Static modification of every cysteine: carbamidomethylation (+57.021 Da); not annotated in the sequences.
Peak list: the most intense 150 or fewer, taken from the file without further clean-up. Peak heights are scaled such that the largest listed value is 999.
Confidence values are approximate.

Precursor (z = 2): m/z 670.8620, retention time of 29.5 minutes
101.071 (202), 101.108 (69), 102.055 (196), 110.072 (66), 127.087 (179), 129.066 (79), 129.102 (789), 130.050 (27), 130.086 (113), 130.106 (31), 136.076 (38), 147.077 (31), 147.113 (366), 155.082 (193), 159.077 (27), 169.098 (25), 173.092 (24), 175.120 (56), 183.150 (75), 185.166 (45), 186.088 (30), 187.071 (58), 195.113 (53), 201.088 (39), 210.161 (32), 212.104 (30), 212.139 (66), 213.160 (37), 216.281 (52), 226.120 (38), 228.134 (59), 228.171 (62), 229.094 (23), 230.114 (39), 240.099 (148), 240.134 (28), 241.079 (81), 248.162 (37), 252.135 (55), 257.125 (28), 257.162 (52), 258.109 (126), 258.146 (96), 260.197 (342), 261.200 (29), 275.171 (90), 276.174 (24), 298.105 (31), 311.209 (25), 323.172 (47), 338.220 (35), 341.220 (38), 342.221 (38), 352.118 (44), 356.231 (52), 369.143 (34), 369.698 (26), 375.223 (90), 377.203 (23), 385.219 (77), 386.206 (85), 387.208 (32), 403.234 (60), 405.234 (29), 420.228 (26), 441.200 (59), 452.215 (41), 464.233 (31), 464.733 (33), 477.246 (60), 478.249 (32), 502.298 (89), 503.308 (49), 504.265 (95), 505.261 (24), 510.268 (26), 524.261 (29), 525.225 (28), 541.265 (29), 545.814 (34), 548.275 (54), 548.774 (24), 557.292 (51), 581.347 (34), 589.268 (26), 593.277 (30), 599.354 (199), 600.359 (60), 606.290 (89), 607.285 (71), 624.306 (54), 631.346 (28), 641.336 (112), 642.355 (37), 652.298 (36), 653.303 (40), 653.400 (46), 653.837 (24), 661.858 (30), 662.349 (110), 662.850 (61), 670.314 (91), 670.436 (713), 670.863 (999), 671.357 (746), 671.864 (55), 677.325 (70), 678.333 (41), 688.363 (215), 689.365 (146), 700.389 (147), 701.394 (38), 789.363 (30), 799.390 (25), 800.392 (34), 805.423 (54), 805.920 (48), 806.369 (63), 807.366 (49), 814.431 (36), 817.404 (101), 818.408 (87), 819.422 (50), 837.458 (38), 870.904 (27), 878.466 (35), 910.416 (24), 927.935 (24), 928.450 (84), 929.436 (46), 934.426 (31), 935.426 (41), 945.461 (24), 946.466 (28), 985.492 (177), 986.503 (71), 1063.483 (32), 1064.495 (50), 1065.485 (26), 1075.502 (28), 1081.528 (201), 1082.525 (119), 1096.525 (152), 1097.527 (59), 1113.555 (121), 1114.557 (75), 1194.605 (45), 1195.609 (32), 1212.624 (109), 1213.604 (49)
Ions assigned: Q immonium at 101.071, a1 at 101.108, E immonium at 102.055, y1-18 at 129.102, y1-17 at 130.086, y1-18 isotope at 130.106, y1 at 147.113, b2-18 at 210.161, b2 at 228.171, y2 at 260.197, y2 isotope at 261.200, b3-18 at 338.220, b3 at 356.231, b7(2+) at 369.698, y3 at 375.223, internal PVED at 441.200, y4 at 504.265, b5-17 at 510.268, b10(2+) at 541.265, y10-18(2+) at 548.275, y10-18(2+) isotope at 548.774, b6-17 at 624.306, b6 at 641.336, parent-18(2+) at 661.858, parent-17(2+) at 662.349, parent-17(2+) isotope at 662.850, parent(2+) at 670.863, y6 at 700.389, y6 isotope at 701.394, y7 at 814.431, b8 at 837.458, y9 at 985.492, y9 isotope at 986.503, b10-17 at 1064.495, b10 at 1081.528, b10 isotope at 1082.525, y10-17 at 1096.525, y10-17 isotope at 1097.527, y10 at 1113.555, y10 isotope at 1114.557, b11 at 1194.605, b11 isotope at 1195.609, y11 at 1212.624
Best hit: KVQGNNPVEDLK
ID confidence: 99%
Calculated monoisotopic mass: 1339.7096 Da | Share of listed intensity explained: 44% | Backbone bonds with an ion: 10 of 11 | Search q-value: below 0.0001 | Protein match: Geranylgeranyl diphosphate reductase, chloroplastic (GGR, D7FRX5) | Precursor neutral mass: 1339.709 Da
Probably mixed in: GPPPQEAEQEQEGEVQQK [z=3] - b2 at 155.082, b3 at 252.135, y2 at 275.171, b5 at 477.246, y4 at 502.298, b6 at 606.290, y5 at 631.346, b7 at 677.325, y6 at 688.363, b8 at 806.369, y7 at 817.404, b9 at 934.426, y8 at 945.461

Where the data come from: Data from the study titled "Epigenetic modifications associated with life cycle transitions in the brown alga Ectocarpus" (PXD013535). Organism of origin: Ectocarpus siliculosus. The digesting enzyme was trypsin. Note that the data were acquired on Q Exactive HF-X with HCD fragmentation.